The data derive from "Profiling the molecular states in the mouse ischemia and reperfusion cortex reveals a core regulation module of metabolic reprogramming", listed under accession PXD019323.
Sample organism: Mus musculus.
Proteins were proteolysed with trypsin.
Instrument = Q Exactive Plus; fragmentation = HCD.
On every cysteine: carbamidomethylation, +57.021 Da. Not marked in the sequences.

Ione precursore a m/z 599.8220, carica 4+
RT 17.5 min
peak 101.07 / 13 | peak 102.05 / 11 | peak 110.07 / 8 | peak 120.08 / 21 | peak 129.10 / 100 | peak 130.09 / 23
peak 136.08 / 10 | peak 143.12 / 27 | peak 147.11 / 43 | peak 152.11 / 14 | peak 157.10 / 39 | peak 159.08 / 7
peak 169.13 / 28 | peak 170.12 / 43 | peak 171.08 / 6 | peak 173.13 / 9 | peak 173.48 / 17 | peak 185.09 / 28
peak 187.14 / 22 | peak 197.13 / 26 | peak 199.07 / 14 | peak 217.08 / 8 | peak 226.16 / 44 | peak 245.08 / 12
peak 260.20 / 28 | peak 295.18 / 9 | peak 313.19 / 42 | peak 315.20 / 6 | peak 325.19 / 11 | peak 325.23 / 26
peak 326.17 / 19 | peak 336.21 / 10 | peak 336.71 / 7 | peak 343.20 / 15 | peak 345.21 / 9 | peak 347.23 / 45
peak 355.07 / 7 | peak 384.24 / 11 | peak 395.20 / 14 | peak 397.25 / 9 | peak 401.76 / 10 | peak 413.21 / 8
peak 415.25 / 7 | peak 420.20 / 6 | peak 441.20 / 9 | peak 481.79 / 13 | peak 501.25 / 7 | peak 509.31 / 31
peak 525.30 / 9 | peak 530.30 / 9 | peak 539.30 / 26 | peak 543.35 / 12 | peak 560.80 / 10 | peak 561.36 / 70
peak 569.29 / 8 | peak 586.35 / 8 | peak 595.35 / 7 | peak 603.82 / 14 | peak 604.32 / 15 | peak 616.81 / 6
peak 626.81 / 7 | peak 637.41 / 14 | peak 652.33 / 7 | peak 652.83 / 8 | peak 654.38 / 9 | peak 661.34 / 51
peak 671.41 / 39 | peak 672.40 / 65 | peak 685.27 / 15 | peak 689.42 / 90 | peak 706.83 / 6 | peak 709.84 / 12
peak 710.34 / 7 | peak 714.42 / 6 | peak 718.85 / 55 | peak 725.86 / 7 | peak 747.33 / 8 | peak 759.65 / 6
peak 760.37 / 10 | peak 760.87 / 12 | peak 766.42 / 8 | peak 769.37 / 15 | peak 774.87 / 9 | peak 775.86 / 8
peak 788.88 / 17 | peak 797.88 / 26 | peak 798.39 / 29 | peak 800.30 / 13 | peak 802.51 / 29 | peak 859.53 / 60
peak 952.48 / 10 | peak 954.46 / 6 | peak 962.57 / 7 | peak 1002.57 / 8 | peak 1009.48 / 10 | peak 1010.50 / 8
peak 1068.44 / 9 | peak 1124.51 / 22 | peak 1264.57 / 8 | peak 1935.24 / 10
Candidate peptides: {"SPKPVKPVEDEDDTGLQK(hib)SLK": "fairly high"}
Formula: C104H174N26O38 | Calculated mass: 2395.2482 Da | Precursor error: +4.4 ppm | Intensity explained: 75% | Protein match: Protocadherin 1 (Pcdh1, F7BJK1) | Residues the ladder does not order: S1-P2, P4-V5, P7-E9
Peaks accounted for: imm Q at 101.07 | imm E at 102.05 | y1-H2O at 129.10 | y1-NH3 at 130.09 | y1 at 147.11 | b3^2+ at 157.10 | int. TG at 159.08 | int. PV-CO at 169.13 | b2 at 185.09 | int. PV at 197.13 | int. DT-H2O at 199.07 | int. DT at 217.08 | int. PK at 226.16 | int. ED at 245.08 | y2 at 260.20 | b3-H2O at 295.18 | b3 at 313.19 | int. KPV at 325.23 | int. PVE at 326.17 | y5-H2O^2+ at 336.21 | y5-NH3^2+ at 336.71 | int. QK(hib) at 343.20 | y5^2+ at 345.21 | y3 at 347.23 | int. K(hib)SL-H2O at 397.25 | y6^2+ at 401.76 | int. K(hib)SL at 415.25 | int. PVED at 441.20 | b9^2+ at 481.79 | b5 at 509.31 | b10-H2O^2+ at 530.30 | b10^2+ at 539.30 | y4-H2O at 543.35 | y4 at 561.36 | b11^2+ at 603.82 | b11^2+ iso1 at 604.32 | b6 at 637.41 | b12-H2O^2+ at 652.33 | b12-H2O^2+ iso1 at 652.83 | b12^2+ at 661.34 | y5-H2O at 671.41 | y5-NH3 at 672.40 | int. PVEDED at 685.27 | y5 at 689.42 | b13-H2O^2+ at 709.84 | b13-NH3^2+ at 710.34 | b13^2+ at 718.85 | b14-H2O^2+ at 760.37 | b14-NH3^2+ at 760.87 | b14^2+ at 769.37 | b15-H2O^2+ at 788.88 | b15^2+ at 797.88 | b15^2+ iso1 at 798.39 | y6 at 802.51 | y7 at 859.53 | b9 at 962.57